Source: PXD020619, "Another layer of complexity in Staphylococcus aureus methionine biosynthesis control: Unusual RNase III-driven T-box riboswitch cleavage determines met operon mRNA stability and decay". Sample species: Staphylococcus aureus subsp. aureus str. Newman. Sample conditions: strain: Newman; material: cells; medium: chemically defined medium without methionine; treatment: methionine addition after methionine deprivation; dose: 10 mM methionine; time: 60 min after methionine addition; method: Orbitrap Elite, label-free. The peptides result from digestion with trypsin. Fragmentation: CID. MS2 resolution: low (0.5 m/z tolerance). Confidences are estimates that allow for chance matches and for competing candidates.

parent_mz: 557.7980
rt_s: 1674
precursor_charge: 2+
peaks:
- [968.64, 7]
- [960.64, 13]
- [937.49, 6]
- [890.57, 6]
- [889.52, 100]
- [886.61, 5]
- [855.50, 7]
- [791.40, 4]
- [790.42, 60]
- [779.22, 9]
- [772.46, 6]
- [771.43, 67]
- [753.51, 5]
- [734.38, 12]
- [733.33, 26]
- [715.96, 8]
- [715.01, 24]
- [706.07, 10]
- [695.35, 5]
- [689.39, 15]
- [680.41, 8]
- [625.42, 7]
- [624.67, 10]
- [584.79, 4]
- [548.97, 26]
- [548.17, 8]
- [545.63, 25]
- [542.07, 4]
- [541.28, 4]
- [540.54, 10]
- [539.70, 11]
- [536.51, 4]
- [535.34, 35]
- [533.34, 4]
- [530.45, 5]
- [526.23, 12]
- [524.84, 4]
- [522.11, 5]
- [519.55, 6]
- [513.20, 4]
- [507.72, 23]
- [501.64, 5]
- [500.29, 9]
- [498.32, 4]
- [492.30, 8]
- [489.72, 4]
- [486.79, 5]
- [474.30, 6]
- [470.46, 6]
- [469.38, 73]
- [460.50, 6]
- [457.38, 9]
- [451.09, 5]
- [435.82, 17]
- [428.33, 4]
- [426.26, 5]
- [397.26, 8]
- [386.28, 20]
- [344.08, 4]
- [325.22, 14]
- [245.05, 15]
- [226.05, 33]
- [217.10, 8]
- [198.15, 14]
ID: (cam)-PAVTYEHIK
Chance of being right: 0.75
Fragment ions: 198.15 [a2]; 226.05 [b2]; 325.22 [b3]; 397.26 [y3]; 426.26 [b4]; 526.23 [y4]; 548.97 [parent-H2O^2+]; 689.39 [y5]; 790.42 [y6]; 791.40 [y6 M+1]; 855.50 [b7]; 889.52 [y7]; 890.57 [y7 M+1]; 960.64 [y8]; 968.64 [b8]